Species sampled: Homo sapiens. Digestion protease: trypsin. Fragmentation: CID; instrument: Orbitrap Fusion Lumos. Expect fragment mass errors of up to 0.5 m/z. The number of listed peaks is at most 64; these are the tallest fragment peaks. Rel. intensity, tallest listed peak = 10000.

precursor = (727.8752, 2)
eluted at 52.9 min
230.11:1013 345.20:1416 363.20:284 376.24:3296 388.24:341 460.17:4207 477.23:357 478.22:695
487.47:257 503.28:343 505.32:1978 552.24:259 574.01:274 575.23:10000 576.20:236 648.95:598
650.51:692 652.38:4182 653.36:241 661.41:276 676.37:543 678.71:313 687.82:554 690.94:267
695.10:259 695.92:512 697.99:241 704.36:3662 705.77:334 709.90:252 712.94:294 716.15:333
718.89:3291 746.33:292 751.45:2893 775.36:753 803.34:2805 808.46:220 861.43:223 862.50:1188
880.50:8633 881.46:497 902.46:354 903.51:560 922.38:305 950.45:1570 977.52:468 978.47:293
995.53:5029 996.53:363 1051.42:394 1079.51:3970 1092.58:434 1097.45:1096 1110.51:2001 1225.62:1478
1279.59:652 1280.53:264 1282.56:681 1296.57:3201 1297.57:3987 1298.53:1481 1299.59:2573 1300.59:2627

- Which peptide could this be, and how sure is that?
  (+229.16)-DDDEVFEK(+229.16) - 99%

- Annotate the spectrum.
  b1 345.20; y1 376.24; b2 460.17; y2 505.32; b3 575.23; b3 iso1 576.20; y3 652.38; y3 iso1 653.36; a4 676.37; b4 704.36; precursor-H2O++ 718.89; y4 751.45; a5 775.36; b5 803.34; y5-H2O 862.50; y5 880.50; y5 iso1 881.46; b6 950.45; y6-H2O 977.52; y6 995.53; y6 iso1 996.53; b7 1079.51; y7-H2O 1092.58; y7 1110.51

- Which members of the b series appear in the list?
  b1, b2, b3, b4, b5, b6 and b7.